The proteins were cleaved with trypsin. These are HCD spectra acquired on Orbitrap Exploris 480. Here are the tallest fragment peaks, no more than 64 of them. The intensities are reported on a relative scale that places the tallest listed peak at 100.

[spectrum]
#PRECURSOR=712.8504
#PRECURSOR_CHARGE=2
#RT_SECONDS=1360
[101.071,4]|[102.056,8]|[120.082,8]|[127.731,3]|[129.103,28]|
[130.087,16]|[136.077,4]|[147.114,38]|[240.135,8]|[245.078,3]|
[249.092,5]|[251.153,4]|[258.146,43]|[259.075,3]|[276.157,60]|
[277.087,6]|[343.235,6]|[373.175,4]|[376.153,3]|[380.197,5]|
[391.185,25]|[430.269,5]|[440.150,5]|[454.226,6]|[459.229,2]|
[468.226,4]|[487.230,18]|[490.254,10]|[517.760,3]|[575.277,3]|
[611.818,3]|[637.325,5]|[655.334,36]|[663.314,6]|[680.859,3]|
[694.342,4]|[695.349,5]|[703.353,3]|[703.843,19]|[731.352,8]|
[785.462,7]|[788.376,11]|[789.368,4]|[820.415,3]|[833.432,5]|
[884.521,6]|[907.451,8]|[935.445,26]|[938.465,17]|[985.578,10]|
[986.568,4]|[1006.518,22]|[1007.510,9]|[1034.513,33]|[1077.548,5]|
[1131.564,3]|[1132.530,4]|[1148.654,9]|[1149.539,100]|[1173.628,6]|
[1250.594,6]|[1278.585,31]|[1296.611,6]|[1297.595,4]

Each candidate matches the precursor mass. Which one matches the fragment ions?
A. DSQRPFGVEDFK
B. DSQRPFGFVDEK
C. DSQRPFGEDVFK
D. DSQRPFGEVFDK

Pick B, DSQRPFGFVDEK.

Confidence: 99%
Identified fragments:
imm(Q): 101.07
imm(E): 102.06
imm(F): 120.08
y1-18: 129.10
y1-17: 130.09
y1: 147.11
internal DE: 245.08
y2-18: 258.15
y2: 276.16
y3-18: 373.18
y3: 391.19
b8^2: 468.23
b4: 487.23
y4: 490.25
b9^2: 517.76
b10^2: 575.28
y10^2: 611.82
y5: 637.33
y11^2: 655.33
internal PFGFVD: 663.31
y6: 694.34
a6: 703.35
precursor-18^2: 703.84
b6: 731.35
b7: 788.38
a8: 907.45
b8: 935.45
y8: 938.47
a9: 1006.52
b9: 1034.51
y9-17: 1077.55
b10: 1149.54
a11: 1250.59
b11: 1278.59
Looks chimeric with: M(ox)EYTVNQLSPVK, charge 2, m/z 712.86; its peaks: b2 277.09, y3 343.24, y4 430.27, b3 440.15, y7 785.46, y8 884.52, y9 985.58